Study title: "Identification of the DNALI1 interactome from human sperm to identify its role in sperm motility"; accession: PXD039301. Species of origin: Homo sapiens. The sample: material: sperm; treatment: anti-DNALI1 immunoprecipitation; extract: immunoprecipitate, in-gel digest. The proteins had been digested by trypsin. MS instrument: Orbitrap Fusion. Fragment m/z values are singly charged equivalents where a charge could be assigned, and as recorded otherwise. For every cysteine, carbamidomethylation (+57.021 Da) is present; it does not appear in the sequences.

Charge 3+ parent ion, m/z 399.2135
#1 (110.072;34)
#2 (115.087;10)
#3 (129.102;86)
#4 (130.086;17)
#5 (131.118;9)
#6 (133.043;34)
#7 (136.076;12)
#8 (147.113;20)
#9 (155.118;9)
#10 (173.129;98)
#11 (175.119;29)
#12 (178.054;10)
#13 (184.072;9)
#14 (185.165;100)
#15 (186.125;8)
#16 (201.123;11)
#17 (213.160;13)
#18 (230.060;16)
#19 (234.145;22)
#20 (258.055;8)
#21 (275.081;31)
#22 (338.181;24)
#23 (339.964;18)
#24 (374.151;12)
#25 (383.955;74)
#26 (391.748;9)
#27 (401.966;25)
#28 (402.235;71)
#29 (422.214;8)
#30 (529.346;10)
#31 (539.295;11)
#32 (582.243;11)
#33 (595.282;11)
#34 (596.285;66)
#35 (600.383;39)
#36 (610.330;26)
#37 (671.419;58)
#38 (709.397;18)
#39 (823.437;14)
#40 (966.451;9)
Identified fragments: a2 185.165 | y1-18 129.102 | y4 402.235 | imm(H) 110.072 | imm(C(cam)) 133.043 | y6 610.330 | y2 234.145 | y1 147.113 | y7 709.397 | y1-17 130.086 | y8 823.437 | b2 213.160 | int(CNV) 374.151 | y5 539.295 | y9-17 966.451 | int(NVAH) 422.214
Proposed peptide: VICNVAHPASK
Est. probability: 99%
Could also be: -
Elemental formula: C51H86N16O15S
Error: +0.6 ppm
Backbone bonds with an ion: 8 of 10
Termini: one end was not made by the enzyme
Stretches of unproven order: V1-I2, P8-A9